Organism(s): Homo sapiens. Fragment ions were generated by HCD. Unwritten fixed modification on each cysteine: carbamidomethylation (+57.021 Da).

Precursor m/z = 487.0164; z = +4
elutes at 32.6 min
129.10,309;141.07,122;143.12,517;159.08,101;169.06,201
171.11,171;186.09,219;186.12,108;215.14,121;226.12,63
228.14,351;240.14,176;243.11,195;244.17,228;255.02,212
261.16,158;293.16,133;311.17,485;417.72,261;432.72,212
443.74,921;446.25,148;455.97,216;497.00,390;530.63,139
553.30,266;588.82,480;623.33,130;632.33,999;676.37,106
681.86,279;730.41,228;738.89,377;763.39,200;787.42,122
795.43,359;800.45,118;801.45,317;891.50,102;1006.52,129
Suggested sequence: ANGILNVSAVDKSTGKENK
Match confidence: confident, 99%
Modified residues: none
Formula: C81H141N25O30
Calculated mass: 1944.0276 Da
Matched intensity: 59%
Cleavages seen: 13 of 18
Measured neutral mass: 1944.036 Da
Order not shown by the fragments: A1-N2, T14-E17, N18-K19
Fragment assignments:
129.10  y1-H2O
141.07  internal SA-H2O
143.12  internal GI-CO
159.08  internal SA
169.06  b2-NH3
171.11  internal GI
186.09  b2
186.12  internal GK
228.14  internal LN
243.11  b3
261.16  y2
446.25  y8(2+)
530.63  y15(3+)
553.30  y10(2+)
588.82  y11(2+)
623.33  y12-H2O(2+)
632.33  y12(2+)
676.37  y6
681.86  y13(2+)
738.89  y14(2+)
763.39  y7
795.43  y15(2+)
891.50  y8
1006.52  y9